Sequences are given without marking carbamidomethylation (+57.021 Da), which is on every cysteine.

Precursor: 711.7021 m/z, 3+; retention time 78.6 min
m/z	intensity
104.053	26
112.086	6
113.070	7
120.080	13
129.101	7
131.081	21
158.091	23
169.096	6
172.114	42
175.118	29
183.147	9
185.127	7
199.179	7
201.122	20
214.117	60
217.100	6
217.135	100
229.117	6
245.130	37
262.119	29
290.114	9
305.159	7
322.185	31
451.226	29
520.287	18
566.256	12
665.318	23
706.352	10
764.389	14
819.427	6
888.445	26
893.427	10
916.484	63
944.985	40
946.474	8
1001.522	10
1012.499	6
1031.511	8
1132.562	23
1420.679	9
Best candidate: MLIAQRPSLTEEVVDEFR - 0.99
Precursor mass error: -4.3 ppm
Cleavages seen: 11 of 17
From protein: DNA-directed RNA polymerase subunit alpha (rpoA, P60312)
Protein's organism: Streptomyces coelicolor
Neutral mass: 2132.084 Da
Residues whose order the peaks leave open: A4-R6, P7-E11
Fragment ions: 104.053 Imm-M, 112.086 Imm-R-NH3, 120.080 Imm-F, 158.091 y1-NH3, 175.118 y1, 185.127 int(IA), 201.122 int(SL), 217.135 a2, 229.117 int(EV), 245.130 b2, 305.159 y2-NH3, 322.185 y2, 451.226 y3, 566.256 y4, 665.318 y5, 764.389 y6, 888.445 y15 2+, 893.427 y7, 944.985 y16 2+, 1001.522 y17 2+, 1420.679 y12

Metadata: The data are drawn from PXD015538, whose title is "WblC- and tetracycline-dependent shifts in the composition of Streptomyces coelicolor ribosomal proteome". The sample was prepared from Streptomyces coelicolor A3(2). enzyme=trypsin. The mass spectrometer used was Q Exactive, with HCD as the fragmentation method.